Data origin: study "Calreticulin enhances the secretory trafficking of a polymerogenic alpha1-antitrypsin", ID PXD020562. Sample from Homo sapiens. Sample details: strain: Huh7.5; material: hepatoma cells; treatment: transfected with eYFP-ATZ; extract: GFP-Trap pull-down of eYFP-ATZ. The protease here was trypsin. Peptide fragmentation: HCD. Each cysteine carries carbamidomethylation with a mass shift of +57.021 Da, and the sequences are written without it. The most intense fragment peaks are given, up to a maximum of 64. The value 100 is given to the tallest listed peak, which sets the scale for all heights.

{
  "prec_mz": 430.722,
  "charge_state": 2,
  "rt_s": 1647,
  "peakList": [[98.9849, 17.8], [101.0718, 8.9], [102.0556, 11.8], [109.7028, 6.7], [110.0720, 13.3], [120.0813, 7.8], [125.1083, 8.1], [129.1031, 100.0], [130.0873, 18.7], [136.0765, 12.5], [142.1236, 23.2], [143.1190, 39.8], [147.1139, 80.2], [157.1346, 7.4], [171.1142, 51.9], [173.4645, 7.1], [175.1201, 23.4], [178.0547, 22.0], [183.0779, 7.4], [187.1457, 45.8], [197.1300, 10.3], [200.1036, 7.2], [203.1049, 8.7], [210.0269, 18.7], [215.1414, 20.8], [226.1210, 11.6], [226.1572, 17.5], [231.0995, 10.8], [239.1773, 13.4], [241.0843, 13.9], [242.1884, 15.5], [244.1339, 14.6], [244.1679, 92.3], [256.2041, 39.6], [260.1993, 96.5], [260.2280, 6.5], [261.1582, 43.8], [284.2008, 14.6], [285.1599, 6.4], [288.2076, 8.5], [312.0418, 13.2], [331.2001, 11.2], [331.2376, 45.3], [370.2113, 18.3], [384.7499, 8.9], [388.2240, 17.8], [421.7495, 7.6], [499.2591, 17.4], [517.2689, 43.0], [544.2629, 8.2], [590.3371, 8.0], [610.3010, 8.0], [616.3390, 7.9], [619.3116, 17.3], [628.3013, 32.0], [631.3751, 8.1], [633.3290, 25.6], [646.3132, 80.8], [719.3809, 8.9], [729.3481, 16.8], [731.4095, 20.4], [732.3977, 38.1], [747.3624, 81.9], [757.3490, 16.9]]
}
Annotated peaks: 102.0556 (imm(E)) | 129.1031 (y1-H2O+) | 130.0873 (y1-NH3+) | 147.1139 (y1+) | 187.1457 (a2+) | 197.1300 (b2-H2O+) | 215.1414 (b2+) | 226.1572 (y2-H2O+) | 244.1679 (y2+) | 331.2001 (y3+) | 370.2113 (y4-H2O+) | 388.2240 (y4+) | 499.2591 (y5-H2O+) | 517.2689 (y5+) | 628.3013 (y6-H2O+) | 646.3132 (y6+) | 729.3481 (y7-H2O+) | 747.3624 (y7+)
Peptide call: LTEEGSPK
Certainty: near certain
Elemental formula: C36H61N9O15; Calculated mass: 859.4287 Da; Share of listed intensity explained: 46%; Bond coverage: 7 of 7; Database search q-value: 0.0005; Precursor neutral mass: 859.429 Da; Stretches of unproven order: none